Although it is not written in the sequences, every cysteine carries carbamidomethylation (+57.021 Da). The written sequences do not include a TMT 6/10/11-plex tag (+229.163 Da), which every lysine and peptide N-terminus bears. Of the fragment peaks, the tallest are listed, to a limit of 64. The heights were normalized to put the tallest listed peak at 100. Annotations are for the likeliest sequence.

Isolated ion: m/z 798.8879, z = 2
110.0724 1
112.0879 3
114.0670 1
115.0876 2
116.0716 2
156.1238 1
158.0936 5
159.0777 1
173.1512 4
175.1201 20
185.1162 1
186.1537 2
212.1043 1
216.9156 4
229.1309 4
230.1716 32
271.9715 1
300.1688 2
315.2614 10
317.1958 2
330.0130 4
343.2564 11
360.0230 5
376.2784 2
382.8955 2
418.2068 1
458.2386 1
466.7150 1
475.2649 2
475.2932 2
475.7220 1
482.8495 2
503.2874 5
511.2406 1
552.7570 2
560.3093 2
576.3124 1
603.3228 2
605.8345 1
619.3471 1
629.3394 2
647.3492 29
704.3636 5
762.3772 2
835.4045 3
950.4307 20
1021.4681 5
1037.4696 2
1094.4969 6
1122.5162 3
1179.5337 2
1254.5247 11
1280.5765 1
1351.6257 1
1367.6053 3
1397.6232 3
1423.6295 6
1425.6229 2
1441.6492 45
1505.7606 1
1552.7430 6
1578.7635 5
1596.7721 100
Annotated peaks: 175.12 is y1, 317.20 is y3, 475.26 is y5, 576.31 is y6, 762.38 is y8, 475.72 is y10++, 1037.47 is y11, 1094.50 is y12, 1254.52 is y13, 343.26 is b1, 503.29 is b2, 560.31 is b3, 704.36 is b5, 835.40 is b6, 950.43 is b7, 1021.47 is b8, 1122.52 is b9, 1179.53 is b10, 1280.58 is b11, 1351.63 is b12, 158.09 is y1-NH3, 229.13 is y2-NH3, 300.17 is y3-NH3, 458.24 is y5-NH3, 466.72 is y10-H2O++, 315.26 is a1, 475.29 is a2, 1596.77 is precursor, 112.09 is Imm-R-NH3, 230.17 is tag ion
Proposed peptide: LCGSGMDATGTAAR (0.99)
Elemental formula: C60[13C]4H110N19[15N]O23S2 | Theoretical neutral mass: 1595.7599 Da | Mass error: +0.9 ppm | Matched intensity: 64% | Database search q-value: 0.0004 | Protein: Beta-ketoadipyl-CoA thiolase (pcaF, Q0K4S3) | Position in protein: 89-102 | Protein's organism: Cupriavidus necator | Stretches of unproven order: none

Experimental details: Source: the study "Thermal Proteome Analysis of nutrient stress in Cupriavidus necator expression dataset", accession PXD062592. The sample analysed here came from Cupriavidus necator H16. The sample: strain: H16; material: cells. Proteins were subjected to digestion with trypsin. The instrument was Q Exactive. Charge deconvolution was applied to those fragments whose charge was readable.